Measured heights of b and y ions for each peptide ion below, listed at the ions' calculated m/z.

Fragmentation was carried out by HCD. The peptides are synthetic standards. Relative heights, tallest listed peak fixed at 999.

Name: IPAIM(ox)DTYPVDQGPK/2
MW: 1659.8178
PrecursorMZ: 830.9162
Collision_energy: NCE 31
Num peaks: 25
147.113 20 y(1)
211.144 260 b(2)
244.166 150 y(2)
282.181 729 b(3)
301.187 210 y(3)
395.265 130 b(4)
429.246 380 y(4)
542.301 50 b(5)
544.273 230 y(5)
633.787 30 y(11)++
643.341 30 y(6)
657.328 70 b(6)
690.329 70 y(12)++
740.394 999 y(7)
758.375 30 b(7)
774.374 939 y(14)++
903.457 320 y(8)
921.439 70 b(8)
1004.505 280 y(9)
1119.532 380 y(10)
1232.587 30 b(11)
1266.567 270 y(11)
1379.651 70 y(12)
1450.688 100 y(13)
1547.741 10 y(14)

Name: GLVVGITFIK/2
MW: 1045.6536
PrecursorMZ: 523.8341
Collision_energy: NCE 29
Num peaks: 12
147.113 70 y(1)
171.113 430 b(2)
260.197 70 y(2)
270.181 559 b(3)
369.250 50 b(4)
389.247 40 y(7)++
407.265 80 y(3)
508.313 140 y(4)
621.397 90 y(5)
678.419 999 y(6)
777.487 899 y(7)
876.555 300 y(8)

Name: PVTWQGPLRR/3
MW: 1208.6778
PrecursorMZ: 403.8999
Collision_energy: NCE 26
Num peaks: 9
175.119 30 y(1)
197.128 60 b(2)
298.176 10 b(3)
299.693 10 y(5)++
363.722 20 y(6)++
456.762 90 y(7)++
507.286 999 y(8)++
556.820 480 y(9)++
598.378 20 y(5)

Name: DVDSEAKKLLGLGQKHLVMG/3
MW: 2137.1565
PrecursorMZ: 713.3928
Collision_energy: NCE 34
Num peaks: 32
207.080 739 y(2)
215.103 999 b(2)
306.148 100 y(3)
330.130 380 b(3)
417.162 100 b(4)
435.237 40 y(8)++
491.779 30 y(9)++
493.761 70 b(9)++
520.289 40 y(10)++
546.204 50 b(5)
550.303 90 b(10)++
556.291 190 y(5)
617.241 70 b(6)
684.386 60 y(6)
697.421 30 y(13)++
791.944 80 b(15)++
796.987 90 y(15)++
812.445 30 y(7)
861.508 50 y(16)++
869.466 190 y(8)
873.431 70 b(8)
905.024 80 y(17)++
917.015 200 b(17)++
962.538 300 y(18)++
966.549 180 b(18)++
982.550 30 y(9)
986.515 90 b(9)
1039.572 170 y(10)
1099.599 30 b(10)
1152.656 50 y(11)
1156.621 30 b(11)
1265.740 30 y(12)

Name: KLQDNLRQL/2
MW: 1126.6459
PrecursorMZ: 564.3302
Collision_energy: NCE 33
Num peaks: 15
132.102 20 y(1)
242.186 80 b(2)
260.160 20 y(2)
370.245 40 b(3)
416.262 60 y(3)
434.754 60 b(7)++
443.741 10 y(7)++
485.272 90 b(4)
498.783 60 b(8)++
529.346 60 y(4)
599.315 10 b(5)
643.389 290 y(5)
758.416 320 y(6)
886.474 999 y(7)
999.558 709 y(8)

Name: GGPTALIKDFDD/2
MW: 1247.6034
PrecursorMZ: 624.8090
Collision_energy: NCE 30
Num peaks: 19
115.050 40 b(2)
134.045 180 y(1)
212.103 260 b(3)
249.072 430 y(2)
313.151 230 b(4)
384.188 470 b(5)
396.140 60 y(3)
497.272 410 b(6)
511.167 60 y(4)
558.290 70 b(11)++
567.787 639 y(10)++
610.356 130 b(7)
639.262 979 y(5)
752.346 999 y(6)
865.430 869 y(7)
936.467 729 y(8)
1000.546 130 b(10)
1037.515 290 y(9)
1115.573 60 b(11)

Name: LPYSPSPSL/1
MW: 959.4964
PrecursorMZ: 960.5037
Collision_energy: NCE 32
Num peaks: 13
211.144 130 b(2)
219.134 50 y(2)
316.187 999 y(3)
374.207 90 b(3)
403.219 170 y(4)
461.239 280 b(4)
500.271 589 y(5)
558.292 40 b(5)
587.304 260 y(6)
645.324 230 b(6)
750.367 20 y(7)
829.409 60 b(8)
847.420 200 y(8)

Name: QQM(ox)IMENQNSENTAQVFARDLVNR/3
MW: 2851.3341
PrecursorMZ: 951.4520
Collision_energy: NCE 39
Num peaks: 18
175.119 918 y(1)
257.124 419 b(2)
289.162 203 y(2)
388.230 135 y(3)
404.160 149 b(3)
501.314 999 y(4)
609.341 108 y(10)++
616.341 257 y(5)
644.860 162 y(11)++
752.405 324 y(13)++
816.926 95 y(14)++
860.442 230 y(15)++
917.464 297 y(16)++
981.493 175 y(17)++
1038.515 405 y(18)++
1103.036 175 y(19)++
1168.556 135 y(20)++
1225.098 95 y(21)++

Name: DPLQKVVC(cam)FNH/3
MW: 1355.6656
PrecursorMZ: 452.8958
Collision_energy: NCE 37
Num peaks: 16
156.077 999 y(1)
213.087 160 b(2)
270.120 230 y(2)
289.113 20 y(4)++
326.171 50 b(3)
341.200 20 b(6)++
417.188 150 y(3)
452.229 60 y(7)++
454.230 60 b(4)
516.258 10 y(8)++
577.219 350 y(4)
582.325 30 b(5)
676.287 240 y(5)
681.393 40 b(6)
775.356 150 y(6)
903.451 90 y(7)

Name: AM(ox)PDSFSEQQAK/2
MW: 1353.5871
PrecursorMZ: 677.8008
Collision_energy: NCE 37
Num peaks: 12
147.113 180 y(1)
218.150 210 y(2)
219.080 779 b(2)
346.208 290 y(3)
474.267 310 y(4)
568.765 160 y(10)++
603.310 300 y(5)
690.342 679 y(6)
837.410 300 y(7)
924.442 739 y(8)
1039.469 619 y(9)
1136.522 999 y(10)

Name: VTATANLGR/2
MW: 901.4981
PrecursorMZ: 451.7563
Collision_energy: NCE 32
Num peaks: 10
175.119 50 y(1)
201.123 240 b(2)
232.140 50 y(2)
316.180 30 y(6)++
345.224 50 y(3)
459.267 180 y(4)
530.305 300 y(5)
631.352 490 y(6)
702.389 999 y(7)
803.437 330 y(8)

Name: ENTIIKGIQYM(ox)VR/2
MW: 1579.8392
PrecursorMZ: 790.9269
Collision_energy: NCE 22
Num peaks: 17
175.119 70 y(1)
345.140 280 b(3)
458.225 480 b(4)
562.318 100 y(9)++
571.309 390 b(5)
584.286 90 y(4)
618.860 110 y(10)++
669.384 140 y(11)++
699.404 80 b(6)
712.345 170 y(5)
726.406 260 y(12)++
825.429 120 y(6)
869.509 90 b(8)
882.450 999 y(7)
997.568 70 b(9)
1010.545 480 y(8)
1123.629 490 y(9)

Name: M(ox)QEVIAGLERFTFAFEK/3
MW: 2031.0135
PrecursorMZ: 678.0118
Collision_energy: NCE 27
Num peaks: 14
147.113 133 y(1)
276.101 400 b(2)
276.155 67 y(2)
405.144 266 b(3)
423.224 44 y(3)
504.212 133 b(4)
617.296 44 b(5)
641.329 22 y(5)
672.851 244 y(11)++
708.370 555 y(12)++
764.912 710 y(13)++
814.446 821 y(14)++
878.967 999 y(15)++
942.996 133 y(16)++

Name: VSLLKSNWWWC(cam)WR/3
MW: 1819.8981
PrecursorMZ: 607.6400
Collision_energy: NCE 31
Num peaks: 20
175.119 130 y(1)
187.108 180 b(2)
300.192 40 b(3)
354.158 30 y(4)++
361.198 90 y(2)
413.276 30 b(4)
521.229 380 y(3)
704.822 200 y(9)++
707.308 999 y(4)
742.446 120 b(7)
761.364 160 y(10)++
817.906 160 y(11)++
861.422 390 y(12)++
893.388 310 y(5)
928.525 210 b(8)
1079.467 60 y(6)
1114.604 40 b(9)
1193.510 80 y(7)
1280.542 200 y(8)
1408.637 60 y(9)